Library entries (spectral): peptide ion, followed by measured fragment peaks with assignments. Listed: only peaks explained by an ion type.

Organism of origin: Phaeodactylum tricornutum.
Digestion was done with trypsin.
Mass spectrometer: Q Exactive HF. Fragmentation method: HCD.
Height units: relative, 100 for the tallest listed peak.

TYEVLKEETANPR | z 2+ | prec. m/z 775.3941
pic 102.055 / 7 immonium E
pic 136.076 / 15 immonium Y
pic 158.093 / 10 y1-NH3
pic 175.119 / 45 y1
pic 201.123 / 11 EV-CO internal
pic 229.117 / 10 EV internal
pic 237.123 / 100 a2
pic 255.145 / 6 y2-NH3
pic 265.116 / 67 b2
pic 272.171 / 13 y2
pic 293.114 / 9 YE internal
pic 386.218 / 7 y3
pic 394.160 / 88 b3
pic 472.745 / 10 y8++
pic 493.226 / 13 b4
pic 558.297 / 13 y5
pic 687.338 / 33 y6
pic 816.383 / 84 y7
pic 944.473 / 64 y8
pic 1057.566 / 54 y9
pic 1285.667 / 15 y11
Confidence: high

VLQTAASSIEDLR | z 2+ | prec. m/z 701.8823
pic 101.071 / 32 immonium Q
pic 102.056 / 12 immonium E
pic 175.119 / 29 y1
pic 185.165 / 41 a2
pic 212.103 / 23 AAS-H2O internal
pic 213.160 / 24 b2
pic 230.114 / 13 AAS internal
pic 288.203 / 100 y2
pic 341.221 / 13 b3
pic 403.229 / 9 y3
pic 586.797 / 11 y11-H2O++
pic 645.355 / 10 y5
pic 732.394 / 16 y6
pic 819.418 / 39 y7
pic 890.456 / 50 y8
pic 961.492 / 49 y9
pic 1062.542 / 51 y10
pic 1173.572 / 10 y11-NH3
pic 1190.594 / 11 y11
Confidence: high

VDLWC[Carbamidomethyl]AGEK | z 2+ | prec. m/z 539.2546
pic 129.102 / 100 y1-H2O
pic 130.086 / 25 y1-NH3
pic 147.113 / 31 y1
pic 159.091 / 27 immonium W
pic 187.107 / 22 a2
pic 215.103 / 26 b2
pic 333.174 / 17 y3
pic 404.212 / 27 y4
pic 564.246 / 32 y5
pic 750.328 / 23 y6
Confidence: high